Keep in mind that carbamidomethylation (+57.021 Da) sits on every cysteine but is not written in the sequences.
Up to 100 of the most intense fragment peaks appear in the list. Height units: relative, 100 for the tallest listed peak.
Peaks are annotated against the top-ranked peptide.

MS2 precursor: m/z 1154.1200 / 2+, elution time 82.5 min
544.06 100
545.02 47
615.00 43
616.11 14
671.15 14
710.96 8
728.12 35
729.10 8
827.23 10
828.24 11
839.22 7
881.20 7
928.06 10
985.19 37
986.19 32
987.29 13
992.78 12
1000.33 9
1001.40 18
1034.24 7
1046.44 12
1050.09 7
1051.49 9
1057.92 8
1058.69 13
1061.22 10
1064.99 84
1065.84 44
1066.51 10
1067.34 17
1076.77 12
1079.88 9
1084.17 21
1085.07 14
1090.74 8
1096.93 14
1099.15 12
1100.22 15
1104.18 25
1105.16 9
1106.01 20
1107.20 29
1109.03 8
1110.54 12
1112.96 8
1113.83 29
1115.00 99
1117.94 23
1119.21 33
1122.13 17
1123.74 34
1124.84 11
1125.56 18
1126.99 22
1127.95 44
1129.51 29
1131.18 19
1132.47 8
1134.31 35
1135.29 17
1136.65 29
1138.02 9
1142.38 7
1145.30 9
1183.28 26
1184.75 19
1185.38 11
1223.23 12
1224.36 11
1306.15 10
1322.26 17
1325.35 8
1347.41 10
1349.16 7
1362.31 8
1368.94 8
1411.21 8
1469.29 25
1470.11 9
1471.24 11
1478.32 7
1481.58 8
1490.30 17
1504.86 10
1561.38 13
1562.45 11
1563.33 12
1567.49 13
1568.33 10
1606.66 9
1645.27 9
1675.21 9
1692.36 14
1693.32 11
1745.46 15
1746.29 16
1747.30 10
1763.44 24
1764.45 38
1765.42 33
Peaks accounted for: 544.06: y5, 615.00: y6 +A, 728.12: y7 +L, 827.23: y8 +V, 985.19: y10 +GT, 1084.17: y11 +V, 1183.28: y12 +V, 1567.49: y16, 1046.44: y21++, 839.22: b8, 1223.23: b12, 1322.26: b13 +V, 710.96: y7-NH3, 1067.34: y11-NH3, 1107.20: b11-NH3, 1362.31: b14-NH3, 545.02: y5 M+1, 616.11: y6 M+1, 729.10: y7 M+1, 1085.07: y11 M+1, 1224.36: b12 M+1, 1568.33: y16 M+1
Sequences that fit: {"TNLNPAEVGDIVVGTVLAPGSQR": "99%"}
Modified residues: none
Bonds covered: 10 of 22
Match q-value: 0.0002
Measured neutral mass: 2306.225 Da
Order not fixed by the main ion series: T1-N2, L3-E7, G9-I11, G14-T15, P19-R23

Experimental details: The protein sample was treated with trypsin for digestion. How were the ions fragmented? By CID. Fragment masses are of low resolution, good to about 0.5 m/z.